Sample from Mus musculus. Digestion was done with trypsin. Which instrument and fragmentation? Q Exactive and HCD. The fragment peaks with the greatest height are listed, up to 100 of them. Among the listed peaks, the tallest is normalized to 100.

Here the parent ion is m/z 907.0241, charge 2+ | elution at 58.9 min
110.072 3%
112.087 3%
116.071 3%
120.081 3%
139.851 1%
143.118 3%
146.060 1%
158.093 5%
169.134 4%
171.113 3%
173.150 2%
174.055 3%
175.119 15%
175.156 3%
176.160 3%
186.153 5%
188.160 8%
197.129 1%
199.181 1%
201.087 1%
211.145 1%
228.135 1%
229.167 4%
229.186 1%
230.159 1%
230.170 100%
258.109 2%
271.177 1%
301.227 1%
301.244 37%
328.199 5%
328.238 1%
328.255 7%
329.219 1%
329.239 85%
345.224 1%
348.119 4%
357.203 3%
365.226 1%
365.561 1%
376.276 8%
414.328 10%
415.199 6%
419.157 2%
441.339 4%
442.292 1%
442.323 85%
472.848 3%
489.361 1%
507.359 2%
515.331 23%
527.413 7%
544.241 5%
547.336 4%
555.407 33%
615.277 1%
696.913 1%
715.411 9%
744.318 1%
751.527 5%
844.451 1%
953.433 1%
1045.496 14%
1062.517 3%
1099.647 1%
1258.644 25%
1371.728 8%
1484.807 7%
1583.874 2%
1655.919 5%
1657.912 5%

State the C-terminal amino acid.
Arginine, i.e. R.

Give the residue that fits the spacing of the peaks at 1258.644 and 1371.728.
The gap comes to 113.084. The residue that fits is leucine or isoleucine (L/I), residue mass 113.084.

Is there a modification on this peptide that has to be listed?
Yes. Modification entry: a TMT 6/10/11-plex tag on the N-terminus and dioxidation on W6.

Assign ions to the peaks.
y1 +R (175.119), y3 +GL (345.224), y5 +GL (515.331), y7 +AE (715.411), y8 +E (844.451), y9 +W[Dioxidation] (1062.517), y11 +PV (1258.644), y12 +L (1371.728), y13 +L (1484.807), b1 +[TMT6plex]-V (329.239), b2 +L (442.323), b3 +L (555.407), b5 +PV (751.527), y1-NH3 (158.093), y2-NH3 (271.177), y3-NH3 (328.199), y9-NH3 (1045.496), a1 (301.244), a2 (414.328), a3 (527.413), int. GL-CO (143.118), int. PV-CO (169.134), int. GL (171.113), int. PV (197.129), int. EA (201.087), int. LP (211.145), int. GLG (228.135), int. AEG (258.109), int. W[Dioxidation]E (348.119), int. PVW[Dioxidation] (415.199), int. W[Dioxidation]EA (419.157), int. PVW[Dioxidation]E (544.241), int. PVW[Dioxidation]EA (615.277), int. PVW[Dioxidation]EAE (744.318), immonium R-NH3 (112.087), whole tag (230.170)

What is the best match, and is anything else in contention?
[TMT6plex]-VLLPVW[Dioxidation]EAEGLGLR (fairly high)

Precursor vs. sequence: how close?
Theory gives m/z 907.0247; the error is then -0.6 ppm.

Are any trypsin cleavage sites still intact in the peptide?
No.